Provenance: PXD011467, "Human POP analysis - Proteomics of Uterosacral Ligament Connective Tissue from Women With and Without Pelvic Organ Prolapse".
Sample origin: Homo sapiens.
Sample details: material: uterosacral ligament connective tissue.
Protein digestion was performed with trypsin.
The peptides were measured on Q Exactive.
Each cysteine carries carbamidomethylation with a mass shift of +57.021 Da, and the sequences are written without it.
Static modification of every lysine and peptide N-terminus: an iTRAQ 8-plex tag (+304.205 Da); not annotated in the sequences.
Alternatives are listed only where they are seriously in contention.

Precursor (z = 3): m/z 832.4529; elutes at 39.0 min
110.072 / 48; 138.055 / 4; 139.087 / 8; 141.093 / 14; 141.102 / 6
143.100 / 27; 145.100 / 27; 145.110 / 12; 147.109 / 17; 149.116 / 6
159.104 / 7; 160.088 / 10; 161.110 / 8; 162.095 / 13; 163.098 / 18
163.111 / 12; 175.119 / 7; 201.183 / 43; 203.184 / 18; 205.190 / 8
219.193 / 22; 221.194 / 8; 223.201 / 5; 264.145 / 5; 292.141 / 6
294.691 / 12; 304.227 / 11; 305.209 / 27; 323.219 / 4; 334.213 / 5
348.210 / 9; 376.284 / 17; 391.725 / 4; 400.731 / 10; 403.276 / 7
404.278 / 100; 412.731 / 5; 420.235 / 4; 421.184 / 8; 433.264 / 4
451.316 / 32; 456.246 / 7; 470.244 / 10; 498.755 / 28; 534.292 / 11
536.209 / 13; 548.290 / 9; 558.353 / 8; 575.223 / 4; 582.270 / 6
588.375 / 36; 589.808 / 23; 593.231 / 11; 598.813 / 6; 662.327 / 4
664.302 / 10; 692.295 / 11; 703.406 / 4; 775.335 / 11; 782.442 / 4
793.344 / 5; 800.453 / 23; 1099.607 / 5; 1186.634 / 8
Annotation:
ion	m/z
y1 +K	451.316
y2 +H	588.375
y2++	294.691
y3 +D	703.406
y4 +P	800.453
y4++	400.731
y7 +GLE	1099.607
y8 +S	1186.634
b1 +V	404.278
b3 +PG	558.353
b4++ +H	348.210
b5++ +E	412.731
b6++ +D	470.244
b7++ +G	498.755
b8++ +V	548.290
b9++ +T	598.813
y4-H2O	782.442
y4-H2O++	391.725
y5-H2O++	456.246
b9-H2O++	589.808
a1	376.284
int(PGH)	292.141
int(PGHE)	421.184
int(PGHED)	536.209
int(PGHEDG)	593.231
Imm-H	110.072
tag ion	305.209
ID: VPGHEDGVTISGLEPDHK (99%)
Mods: only the fixed ones
Elemental formula: C95[13C]14H175N29[15N]2O35
Calculated monoisotopic mass: 2494.3277 Da
Mass error: +3.7 ppm
Share of listed intensity explained: 54%
Cleavages seen: 14 of 17
Measured neutral mass: 2494.337 Da
Stretches of unproven order: P2-G3, G12-E14